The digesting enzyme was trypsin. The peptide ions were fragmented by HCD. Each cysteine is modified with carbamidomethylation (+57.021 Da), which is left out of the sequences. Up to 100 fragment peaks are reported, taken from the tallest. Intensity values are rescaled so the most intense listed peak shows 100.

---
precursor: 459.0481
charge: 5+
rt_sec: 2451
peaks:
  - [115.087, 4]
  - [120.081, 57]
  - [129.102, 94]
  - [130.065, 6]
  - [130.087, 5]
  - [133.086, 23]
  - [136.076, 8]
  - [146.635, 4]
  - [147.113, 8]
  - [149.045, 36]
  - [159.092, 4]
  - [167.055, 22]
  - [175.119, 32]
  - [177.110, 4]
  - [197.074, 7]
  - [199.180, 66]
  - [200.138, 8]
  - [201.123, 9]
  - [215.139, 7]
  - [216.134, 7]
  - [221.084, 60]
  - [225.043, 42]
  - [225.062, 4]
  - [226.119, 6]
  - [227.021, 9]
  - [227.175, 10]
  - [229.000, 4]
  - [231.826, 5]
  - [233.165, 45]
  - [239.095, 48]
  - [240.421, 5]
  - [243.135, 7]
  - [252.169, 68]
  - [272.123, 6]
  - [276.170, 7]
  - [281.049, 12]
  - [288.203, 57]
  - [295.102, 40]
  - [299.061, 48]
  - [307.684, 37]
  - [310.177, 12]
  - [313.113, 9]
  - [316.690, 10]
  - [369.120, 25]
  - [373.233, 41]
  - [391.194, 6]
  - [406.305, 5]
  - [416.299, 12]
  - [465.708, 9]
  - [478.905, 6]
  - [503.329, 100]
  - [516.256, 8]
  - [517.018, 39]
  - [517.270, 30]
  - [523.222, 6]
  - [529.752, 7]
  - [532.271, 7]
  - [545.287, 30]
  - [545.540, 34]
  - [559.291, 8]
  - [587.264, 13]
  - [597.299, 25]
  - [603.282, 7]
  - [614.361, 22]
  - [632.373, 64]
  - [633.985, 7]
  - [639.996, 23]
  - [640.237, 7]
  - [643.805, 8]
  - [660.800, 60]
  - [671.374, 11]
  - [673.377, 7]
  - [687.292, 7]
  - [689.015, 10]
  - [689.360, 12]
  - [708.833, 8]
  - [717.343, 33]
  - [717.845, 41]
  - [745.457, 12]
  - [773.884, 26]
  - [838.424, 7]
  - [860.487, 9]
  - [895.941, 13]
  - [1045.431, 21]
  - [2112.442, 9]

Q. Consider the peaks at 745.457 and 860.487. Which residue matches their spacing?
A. The observed gap, 115.030, agrees with the residue mass of aspartate (D), 115.027.

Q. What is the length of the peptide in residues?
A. 18 residues long.

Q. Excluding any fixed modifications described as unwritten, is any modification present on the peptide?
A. Nope.

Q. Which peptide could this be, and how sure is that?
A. ILFKDKDRNWDDIESKLR
Chance of being right: 99%

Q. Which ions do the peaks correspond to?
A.
imm(F) 120.08
imm(W) 159.09
y1 175.12
a2 199.18
y3-NH3++ 200.14
b2 227.18
y4++ 252.17
y2 288.20
y5-H2O++ 307.68
y5++ 316.69
b6++ 373.23
int(FKD) 391.19
y3 416.30
y4 503.33
b12+++ 516.26
y14+++ 597.30
y5-H2O 614.36
y5 632.37
y15+++ 640.00
y16+++ 689.02
b6 745.46
b12++ 773.88
b7 860.49